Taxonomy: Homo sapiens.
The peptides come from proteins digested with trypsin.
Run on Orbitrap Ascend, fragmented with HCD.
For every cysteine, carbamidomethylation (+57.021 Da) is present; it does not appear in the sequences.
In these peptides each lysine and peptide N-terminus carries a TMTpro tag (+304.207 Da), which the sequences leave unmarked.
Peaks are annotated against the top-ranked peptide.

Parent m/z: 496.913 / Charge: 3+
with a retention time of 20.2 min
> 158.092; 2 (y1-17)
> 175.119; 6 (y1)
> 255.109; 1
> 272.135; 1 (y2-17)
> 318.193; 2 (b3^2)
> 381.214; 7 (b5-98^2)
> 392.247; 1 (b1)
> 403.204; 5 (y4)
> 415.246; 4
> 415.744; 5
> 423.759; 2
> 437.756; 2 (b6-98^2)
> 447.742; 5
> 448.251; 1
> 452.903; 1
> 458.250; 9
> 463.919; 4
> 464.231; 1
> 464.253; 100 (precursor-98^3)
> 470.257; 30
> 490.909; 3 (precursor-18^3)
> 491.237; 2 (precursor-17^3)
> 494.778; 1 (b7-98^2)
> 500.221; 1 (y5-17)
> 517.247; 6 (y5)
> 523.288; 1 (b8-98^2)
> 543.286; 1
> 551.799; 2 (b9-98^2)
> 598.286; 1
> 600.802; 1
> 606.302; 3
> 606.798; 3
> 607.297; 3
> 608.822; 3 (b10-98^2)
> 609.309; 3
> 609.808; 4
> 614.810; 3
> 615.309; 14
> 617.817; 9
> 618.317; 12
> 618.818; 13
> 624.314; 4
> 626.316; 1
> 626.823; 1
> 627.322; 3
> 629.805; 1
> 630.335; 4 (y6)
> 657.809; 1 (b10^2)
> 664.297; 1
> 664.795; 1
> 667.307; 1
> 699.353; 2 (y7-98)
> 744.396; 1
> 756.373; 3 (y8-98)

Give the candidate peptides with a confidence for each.
SSRGS[Phospho]LNGGNR
Est. probability: 95%
Not ruled out: nothing close

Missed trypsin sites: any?
1, after R3.

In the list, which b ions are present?
b1, b3 and b10.

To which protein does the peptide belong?
Bridge-like lipid transfer protein family member 1 (BLTP1, Q2LD37), residues 2624 to 2634.

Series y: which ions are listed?
y1, y4, y5 and y6.